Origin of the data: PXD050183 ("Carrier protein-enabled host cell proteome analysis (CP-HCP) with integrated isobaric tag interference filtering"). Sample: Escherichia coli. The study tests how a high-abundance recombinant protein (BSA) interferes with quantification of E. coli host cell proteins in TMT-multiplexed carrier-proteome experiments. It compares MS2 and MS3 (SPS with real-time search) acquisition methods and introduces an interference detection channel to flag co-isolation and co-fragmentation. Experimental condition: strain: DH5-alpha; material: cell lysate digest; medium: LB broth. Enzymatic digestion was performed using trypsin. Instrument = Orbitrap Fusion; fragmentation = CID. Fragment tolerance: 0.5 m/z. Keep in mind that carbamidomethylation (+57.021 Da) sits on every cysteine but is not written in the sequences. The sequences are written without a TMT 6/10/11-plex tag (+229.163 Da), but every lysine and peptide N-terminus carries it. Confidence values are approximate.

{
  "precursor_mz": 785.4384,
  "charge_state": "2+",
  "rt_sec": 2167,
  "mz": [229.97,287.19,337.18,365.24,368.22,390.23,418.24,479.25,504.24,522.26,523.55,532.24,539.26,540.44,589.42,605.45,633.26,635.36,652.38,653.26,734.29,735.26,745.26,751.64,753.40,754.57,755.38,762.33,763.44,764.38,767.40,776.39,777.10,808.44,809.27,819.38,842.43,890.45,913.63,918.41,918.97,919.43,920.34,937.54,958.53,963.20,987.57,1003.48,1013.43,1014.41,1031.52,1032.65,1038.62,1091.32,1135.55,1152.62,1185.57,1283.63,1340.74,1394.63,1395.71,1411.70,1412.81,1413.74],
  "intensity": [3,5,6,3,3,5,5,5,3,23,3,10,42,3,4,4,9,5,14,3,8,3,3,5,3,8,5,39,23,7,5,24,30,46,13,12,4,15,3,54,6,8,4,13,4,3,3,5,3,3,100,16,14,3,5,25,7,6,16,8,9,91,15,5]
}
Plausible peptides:
* GMNTEGVLPGPLR [0.99]
Error: +4.8 ppm
Intensity explained: 68%
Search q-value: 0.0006
Protein: L-serine dehydratase 1 (sdaA, P16095)
Precursor neutral mass: 1568.862 Da
Annotated peaks: 287.19 b1 | 368.22 y3-NH3 | 390.23 a2 | 418.24 b2 | 504.24 a3 | 522.26 y5-NH3 | 532.24 b3 | 539.26 y5 | 540.44 y5+i | 633.26 b4 | 635.36 y6-NH3 | 652.38 y6 | 653.26 y6+i | 734.29 a5 | 745.26 b5-NH3 | 762.33 b5 | 763.44 b5+i | 776.39 parent-H2O²⁺ | 808.44 y8 | 809.27 y8+i | 819.38 b6 | 890.45 a7 | 918.41 b7 | 937.54 y9 | 1003.48 a8 | 1013.43 b8-H2O | 1014.41 b8-NH3 | 1031.52 b8 | 1032.65 b8+i | 1038.62 y10 | 1135.55 y11-NH3 | 1152.62 y11 | 1185.57 b10 | 1283.63 y12 | 1395.71 b12